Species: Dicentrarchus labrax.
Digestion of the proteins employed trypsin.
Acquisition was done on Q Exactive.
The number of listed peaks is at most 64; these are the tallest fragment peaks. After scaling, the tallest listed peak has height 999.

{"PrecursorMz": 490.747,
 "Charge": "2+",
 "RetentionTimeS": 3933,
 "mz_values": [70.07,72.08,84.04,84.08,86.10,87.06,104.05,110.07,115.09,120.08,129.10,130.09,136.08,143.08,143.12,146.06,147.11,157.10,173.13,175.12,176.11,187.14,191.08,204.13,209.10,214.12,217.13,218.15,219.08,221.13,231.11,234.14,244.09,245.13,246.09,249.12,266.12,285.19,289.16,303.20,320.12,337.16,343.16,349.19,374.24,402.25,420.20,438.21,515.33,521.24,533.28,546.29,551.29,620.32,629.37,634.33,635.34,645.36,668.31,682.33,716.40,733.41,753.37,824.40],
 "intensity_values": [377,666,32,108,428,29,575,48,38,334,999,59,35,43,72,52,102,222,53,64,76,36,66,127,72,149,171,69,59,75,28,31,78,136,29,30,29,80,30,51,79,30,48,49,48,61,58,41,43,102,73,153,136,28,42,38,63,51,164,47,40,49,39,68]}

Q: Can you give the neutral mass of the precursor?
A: Taking the proton mass 1.00728 off the m/z and then multiplying by 2 gives 979.479 Da.

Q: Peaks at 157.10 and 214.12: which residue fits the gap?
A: Spacing 57.02 -> glycine (G), residue mass 57.02.

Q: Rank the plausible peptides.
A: GVGVFGDMAK (prob. 99%)

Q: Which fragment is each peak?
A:
72.08: V immonium
84.08: K-NH3 immonium
104.05: M immonium
120.08: F immonium
129.10: a2+
130.09: y1-NH3+
147.11: y1+
157.10: b2+
214.12: b3+
218.15: y2+
320.12: internal-FGD
349.19: y3+
521.24: y5+
668.31: y6+
824.40: y8+
Apparently also in the isolation window: AHGATIMAAVGDAVGK, 3+, precursor 490.26. Ions: y2+ 204.13, b2+ 209.10, b3+ 266.12, y3+ 303.20, b4+ 337.16, y4+ 374.24, b5+ 438.21, y6+ 546.29, b6+ 551.29, y7+ 645.36, b7+ 682.33, y8+ 716.40, b8+ 753.37